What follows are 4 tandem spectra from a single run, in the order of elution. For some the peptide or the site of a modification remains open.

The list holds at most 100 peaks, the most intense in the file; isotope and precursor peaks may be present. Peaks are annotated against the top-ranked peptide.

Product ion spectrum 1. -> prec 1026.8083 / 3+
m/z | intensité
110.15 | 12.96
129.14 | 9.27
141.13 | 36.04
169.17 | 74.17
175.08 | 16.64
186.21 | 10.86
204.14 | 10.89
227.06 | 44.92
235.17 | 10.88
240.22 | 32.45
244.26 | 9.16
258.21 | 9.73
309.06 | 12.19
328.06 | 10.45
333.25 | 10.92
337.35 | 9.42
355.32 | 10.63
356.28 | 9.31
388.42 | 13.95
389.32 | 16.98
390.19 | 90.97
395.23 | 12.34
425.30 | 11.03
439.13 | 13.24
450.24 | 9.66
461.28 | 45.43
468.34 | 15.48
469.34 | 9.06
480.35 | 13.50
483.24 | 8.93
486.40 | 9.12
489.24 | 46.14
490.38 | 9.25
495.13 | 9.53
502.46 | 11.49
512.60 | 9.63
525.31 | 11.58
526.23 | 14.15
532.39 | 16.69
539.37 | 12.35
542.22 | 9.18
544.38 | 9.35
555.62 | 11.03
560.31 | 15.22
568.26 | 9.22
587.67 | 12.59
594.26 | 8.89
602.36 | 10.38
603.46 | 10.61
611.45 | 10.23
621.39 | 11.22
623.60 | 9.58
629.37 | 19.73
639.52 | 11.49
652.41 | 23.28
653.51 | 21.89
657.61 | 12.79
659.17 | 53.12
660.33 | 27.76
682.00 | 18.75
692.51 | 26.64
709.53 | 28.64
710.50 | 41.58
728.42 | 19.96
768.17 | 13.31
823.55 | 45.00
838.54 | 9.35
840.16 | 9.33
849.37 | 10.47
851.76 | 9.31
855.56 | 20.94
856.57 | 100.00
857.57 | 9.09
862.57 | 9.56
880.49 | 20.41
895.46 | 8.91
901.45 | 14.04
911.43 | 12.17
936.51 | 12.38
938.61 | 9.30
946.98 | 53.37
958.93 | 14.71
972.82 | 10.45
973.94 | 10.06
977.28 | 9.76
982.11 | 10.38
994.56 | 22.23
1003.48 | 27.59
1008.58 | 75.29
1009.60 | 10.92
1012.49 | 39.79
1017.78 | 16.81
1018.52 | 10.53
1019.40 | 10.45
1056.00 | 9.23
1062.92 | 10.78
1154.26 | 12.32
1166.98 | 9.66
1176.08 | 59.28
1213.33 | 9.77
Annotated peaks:
m/z 175.08: y1 +R
m/z 1018.52: y9
m/z 958.93: y19++
m/z 994.56: y20++ +A
m/z 1003.48: b9
ID: WGGVDIPDYSAAAPGSDVGPFIMQPEGMGR via the M+1 peak, weak

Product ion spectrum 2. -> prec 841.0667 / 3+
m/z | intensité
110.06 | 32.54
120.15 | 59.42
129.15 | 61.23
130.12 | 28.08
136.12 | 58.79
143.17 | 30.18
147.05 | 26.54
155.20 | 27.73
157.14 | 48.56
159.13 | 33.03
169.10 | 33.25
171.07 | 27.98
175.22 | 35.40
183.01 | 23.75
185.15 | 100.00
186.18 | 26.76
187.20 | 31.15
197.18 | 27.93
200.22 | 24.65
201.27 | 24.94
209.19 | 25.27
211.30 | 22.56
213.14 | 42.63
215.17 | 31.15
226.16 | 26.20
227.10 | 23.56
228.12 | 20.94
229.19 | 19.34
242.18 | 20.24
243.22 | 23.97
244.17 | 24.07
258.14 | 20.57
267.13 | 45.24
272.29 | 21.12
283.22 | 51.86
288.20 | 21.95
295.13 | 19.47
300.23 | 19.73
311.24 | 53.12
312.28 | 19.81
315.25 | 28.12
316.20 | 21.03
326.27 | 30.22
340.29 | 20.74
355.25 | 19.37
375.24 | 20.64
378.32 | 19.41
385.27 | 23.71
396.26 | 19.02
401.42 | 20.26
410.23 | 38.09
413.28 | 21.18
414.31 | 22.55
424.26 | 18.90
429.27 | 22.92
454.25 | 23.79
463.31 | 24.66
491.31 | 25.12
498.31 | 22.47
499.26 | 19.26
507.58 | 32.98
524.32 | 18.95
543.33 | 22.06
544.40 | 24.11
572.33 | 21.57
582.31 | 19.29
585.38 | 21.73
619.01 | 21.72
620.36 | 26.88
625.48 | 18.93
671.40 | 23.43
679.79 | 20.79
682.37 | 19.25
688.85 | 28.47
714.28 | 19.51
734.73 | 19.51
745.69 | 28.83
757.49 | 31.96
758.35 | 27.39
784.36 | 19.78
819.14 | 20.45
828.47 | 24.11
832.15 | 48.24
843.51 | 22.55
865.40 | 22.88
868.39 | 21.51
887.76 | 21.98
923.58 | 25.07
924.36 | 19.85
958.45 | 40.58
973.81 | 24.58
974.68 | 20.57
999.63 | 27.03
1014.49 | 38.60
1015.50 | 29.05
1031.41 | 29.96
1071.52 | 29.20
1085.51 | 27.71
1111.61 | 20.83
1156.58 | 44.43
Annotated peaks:
m/z 147.05: y1 +K
m/z 378.32: y4 +SSG
m/z 491.31: y5 +L
m/z 620.36: y6 +E
m/z 757.49: y7 +H
m/z 828.47: y8 +A
m/z 1014.49: y9 +W
m/z 1085.51: y10 +A
m/z 688.85: y13++ +GAY
m/z 745.69: y14++ +I
m/z 973.81: y19++
m/z 185.15: b2 +IA
m/z 1031.41: b11
m/z 129.15: y1-H2O
m/z 295.13: b4-H2O
m/z 157.14: a2
m/z 110.06: imm. H
m/z 136.12: imm. Y
m/z 159.13: imm. W
ID: IAAGM[Oxidation]DGNADVIGAYAWAHELSSGK via the M+1 peak, very strong
Cleavages seen: 12 of 24

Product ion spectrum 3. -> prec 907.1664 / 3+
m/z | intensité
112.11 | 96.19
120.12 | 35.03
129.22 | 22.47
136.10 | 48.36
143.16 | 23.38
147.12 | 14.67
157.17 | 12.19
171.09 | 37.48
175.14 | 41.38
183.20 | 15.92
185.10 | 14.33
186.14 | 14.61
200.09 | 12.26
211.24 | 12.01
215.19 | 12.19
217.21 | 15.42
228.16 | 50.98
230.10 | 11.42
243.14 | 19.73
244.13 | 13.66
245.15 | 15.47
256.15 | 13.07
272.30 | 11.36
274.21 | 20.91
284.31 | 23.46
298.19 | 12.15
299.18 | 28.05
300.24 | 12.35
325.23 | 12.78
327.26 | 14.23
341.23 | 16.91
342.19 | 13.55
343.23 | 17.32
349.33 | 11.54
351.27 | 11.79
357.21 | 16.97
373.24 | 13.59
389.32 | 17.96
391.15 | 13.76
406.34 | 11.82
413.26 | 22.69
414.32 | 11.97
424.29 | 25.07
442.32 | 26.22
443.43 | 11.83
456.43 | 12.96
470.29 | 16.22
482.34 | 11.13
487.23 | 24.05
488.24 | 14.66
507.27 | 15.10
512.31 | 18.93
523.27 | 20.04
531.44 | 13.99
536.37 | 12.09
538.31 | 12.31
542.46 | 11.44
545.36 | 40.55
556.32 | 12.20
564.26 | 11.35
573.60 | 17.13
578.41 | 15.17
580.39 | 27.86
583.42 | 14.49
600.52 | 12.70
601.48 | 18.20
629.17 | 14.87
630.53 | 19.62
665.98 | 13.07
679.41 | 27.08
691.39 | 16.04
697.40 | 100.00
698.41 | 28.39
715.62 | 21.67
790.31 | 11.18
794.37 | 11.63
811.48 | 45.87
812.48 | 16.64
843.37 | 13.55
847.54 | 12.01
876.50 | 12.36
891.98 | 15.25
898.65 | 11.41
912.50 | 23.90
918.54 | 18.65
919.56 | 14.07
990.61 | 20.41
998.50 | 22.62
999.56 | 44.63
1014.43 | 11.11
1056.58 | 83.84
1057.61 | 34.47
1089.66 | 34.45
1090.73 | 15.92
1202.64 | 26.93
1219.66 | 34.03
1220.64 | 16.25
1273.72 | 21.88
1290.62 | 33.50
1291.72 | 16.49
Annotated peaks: nothing assigned
ID: unidentified

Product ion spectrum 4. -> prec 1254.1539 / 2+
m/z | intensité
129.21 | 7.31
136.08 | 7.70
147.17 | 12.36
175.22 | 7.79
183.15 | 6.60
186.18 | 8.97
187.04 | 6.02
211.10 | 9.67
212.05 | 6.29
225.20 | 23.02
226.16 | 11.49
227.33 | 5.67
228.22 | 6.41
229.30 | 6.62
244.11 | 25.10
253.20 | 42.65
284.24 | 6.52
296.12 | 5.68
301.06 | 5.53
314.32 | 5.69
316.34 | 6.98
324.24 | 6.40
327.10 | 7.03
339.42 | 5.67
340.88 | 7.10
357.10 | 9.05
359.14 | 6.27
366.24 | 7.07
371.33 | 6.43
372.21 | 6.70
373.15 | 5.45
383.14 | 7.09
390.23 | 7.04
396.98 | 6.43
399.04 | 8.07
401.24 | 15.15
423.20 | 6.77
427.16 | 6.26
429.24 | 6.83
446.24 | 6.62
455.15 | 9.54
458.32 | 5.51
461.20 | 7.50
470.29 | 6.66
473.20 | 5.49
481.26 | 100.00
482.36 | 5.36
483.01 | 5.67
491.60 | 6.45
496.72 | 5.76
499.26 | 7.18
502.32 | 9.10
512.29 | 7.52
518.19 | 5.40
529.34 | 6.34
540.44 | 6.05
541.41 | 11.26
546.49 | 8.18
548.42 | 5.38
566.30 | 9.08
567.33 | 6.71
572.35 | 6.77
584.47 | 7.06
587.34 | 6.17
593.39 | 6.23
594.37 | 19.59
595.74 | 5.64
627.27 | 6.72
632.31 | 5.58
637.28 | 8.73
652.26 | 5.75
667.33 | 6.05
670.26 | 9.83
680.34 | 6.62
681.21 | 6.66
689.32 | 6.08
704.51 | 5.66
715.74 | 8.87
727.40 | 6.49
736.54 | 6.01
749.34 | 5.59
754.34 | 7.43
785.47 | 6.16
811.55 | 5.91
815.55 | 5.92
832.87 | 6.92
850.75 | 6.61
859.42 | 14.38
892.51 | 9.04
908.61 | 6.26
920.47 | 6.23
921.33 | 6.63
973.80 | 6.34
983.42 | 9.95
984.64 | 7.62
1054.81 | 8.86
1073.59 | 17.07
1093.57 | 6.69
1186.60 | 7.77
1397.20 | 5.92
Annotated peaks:
m/z 147.17: y1 +K
m/z 244.11: y2 +P
m/z 357.10: y3 +L
m/z 458.32: y4 +T
m/z 529.34: y5 +A
m/z 859.42: y8 +SNE
m/z 1073.59: y10 +DV
m/z 1186.60: y11 +I
m/z 727.40: y14++ +GPI
m/z 253.20: b2 +[Delta:H(2)C(2)]-LL
m/z 366.24: b3 +L
m/z 481.26: b4 +D
m/z 594.37: b5 +I
m/z 983.42: b9
m/z 512.29: y5-NH3
m/z 1093.57: b11-H2O
m/z 225.20: a2
m/z 566.30: a5
m/z 482.36: b4 isotope
ID: [Delta:H(2)C(2)]-LLLDIC[Carbamidomethyl]GGDAGPIIDVSNEATLPK, strong
Cleavages seen: 14 of 23

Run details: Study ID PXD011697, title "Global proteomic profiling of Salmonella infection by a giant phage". Recorded for this sample: organism: Salmonella enterica serovar Typhimurium; material: cells; medium: M9CA medium with glucose. The proteins were cleaved with trypsin. MS/MS acquired on Orbitrap Fusion Lumos. MS2 resolution: low (0.5 m/z tolerance).